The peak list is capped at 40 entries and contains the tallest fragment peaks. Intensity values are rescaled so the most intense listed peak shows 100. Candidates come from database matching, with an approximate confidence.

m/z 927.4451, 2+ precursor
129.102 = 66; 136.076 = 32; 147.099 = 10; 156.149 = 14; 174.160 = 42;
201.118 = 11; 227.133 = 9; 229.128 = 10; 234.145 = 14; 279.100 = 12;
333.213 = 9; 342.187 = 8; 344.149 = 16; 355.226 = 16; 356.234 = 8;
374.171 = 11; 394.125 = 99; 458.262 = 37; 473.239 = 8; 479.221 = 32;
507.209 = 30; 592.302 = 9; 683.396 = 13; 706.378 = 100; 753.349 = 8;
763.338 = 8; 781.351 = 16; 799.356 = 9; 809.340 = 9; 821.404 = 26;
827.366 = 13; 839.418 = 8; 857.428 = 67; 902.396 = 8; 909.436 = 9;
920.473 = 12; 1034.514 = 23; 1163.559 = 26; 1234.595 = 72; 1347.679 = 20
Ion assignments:
234.145 → y2 +SK
333.213 → y3 +V
706.378 → y6 +PEF
821.404 → y7 +D
920.473 → y8 +V
1034.514 → y9 +N
1163.559 → y10 +E
1234.595 → y11 +A
1347.679 → y12 +I
279.100 → b2 +YD
394.125 → b3 +D
507.209 → b4 +L
129.102 → y1-H2O
592.302 → y5-NH3
374.171 → internal-PEF
473.239 → internal-PEFV
136.076 → immonium Y
Candidates, best first: {"YDDLIAENVDPEFVSK": 0.99}
Modifications: none
Molecular formula: C83H124N18O30
Theoretical neutral mass: 1852.8731 Da
Precursor mass error: +1.4 ppm
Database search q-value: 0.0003

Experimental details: Digested with trypsin.